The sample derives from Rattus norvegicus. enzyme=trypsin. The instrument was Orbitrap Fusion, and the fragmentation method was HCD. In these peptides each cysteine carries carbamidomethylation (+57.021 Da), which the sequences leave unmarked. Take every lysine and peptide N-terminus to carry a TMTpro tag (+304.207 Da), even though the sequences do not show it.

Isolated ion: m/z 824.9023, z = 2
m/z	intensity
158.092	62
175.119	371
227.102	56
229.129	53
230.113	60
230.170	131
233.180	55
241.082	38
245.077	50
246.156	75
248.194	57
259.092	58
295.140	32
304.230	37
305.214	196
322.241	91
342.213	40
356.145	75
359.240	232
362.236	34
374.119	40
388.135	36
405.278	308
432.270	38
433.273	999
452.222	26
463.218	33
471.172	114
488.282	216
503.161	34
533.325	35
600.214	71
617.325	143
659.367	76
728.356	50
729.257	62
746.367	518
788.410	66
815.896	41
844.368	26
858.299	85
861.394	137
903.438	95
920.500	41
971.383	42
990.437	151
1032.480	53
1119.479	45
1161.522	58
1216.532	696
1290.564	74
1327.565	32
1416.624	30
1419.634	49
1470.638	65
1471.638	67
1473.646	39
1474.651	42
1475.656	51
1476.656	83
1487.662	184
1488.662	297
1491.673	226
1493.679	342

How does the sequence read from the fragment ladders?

Precursor m/z = 824.9023, charge = 2+, neutral mass = 1647.790 Da.

We read the y series from the C-terminus, starting from water plus a proton (19.018):
y1 175.119: +156.101 = R
y2 246.156: +71.037 = A
y3 359.240: +113.084 = L/I
y4 488.282: +129.042 = E
y5 617.325: +129.043 = E
y6 746.367: +129.042 = E
y7 861.394: +115.027 = D
y8 990.437: +129.043 = E
y9 1119.479: +129.042 = E
y10 1216.532: +97.053 = P
Last y ion to whole peptide (MH+): 432.27 = Q with the terminal +304.21

The b-ion series, read from the N-terminus, with a start of 1.007 (one proton):
b1 433.273: +432.266 = Q with the terminal +304.21
b3 659.367: +226.094 = possibly E + P (order not shown)
b4 788.410: +129.043 = E
b5 903.438: +115.028 = D
b6 1032.480: +129.042 = E
b7 1161.522: +129.042 = E
b8 1290.564: +129.042 = E
Difference between MH+ less water and the last b ion: 340.22 = an unassigned stretch

Match: QPEEDEEELAR, calculated mass 1647.791 Da. Telling L from I takes more than these masses.

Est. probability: 0.99
Fragment matches:
m/z 433.273: b1
m/z 1216.532: y10
m/z 746.367: y6
m/z 175.119: y1
m/z 405.278: a1
m/z 359.240: y3
m/z 488.282: y4
m/z 305.214: intact tag
m/z 990.437: y8
m/z 617.325: y5
m/z 861.394: y7
m/z 471.172: internal PEED
m/z 903.438: b5
m/z 659.367: b3
m/z 356.145: internal PEE
m/z 246.156: y2
m/z 1290.564: b8
m/z 600.214: internal PEEDE
m/z 788.410: b4
m/z 158.092: y1-NH3
m/z 729.257: internal PEEDEE
m/z 1161.522: b7
m/z 259.092: internal EE
m/z 227.102: internal PE
m/z 229.129: y2-NH3
m/z 1032.480: b6
m/z 245.077: internal ED
m/z 728.356: y6-H2O
m/z 1119.479: y9
m/z 815.896: parent-H2O^2
m/z 342.213: y3-NH3
m/z 374.119: internal EED
m/z 241.082: internal EE-H2O
m/z 388.135: internal EEE
m/z 503.161: internal EEDE
m/z 844.368: y7-NH3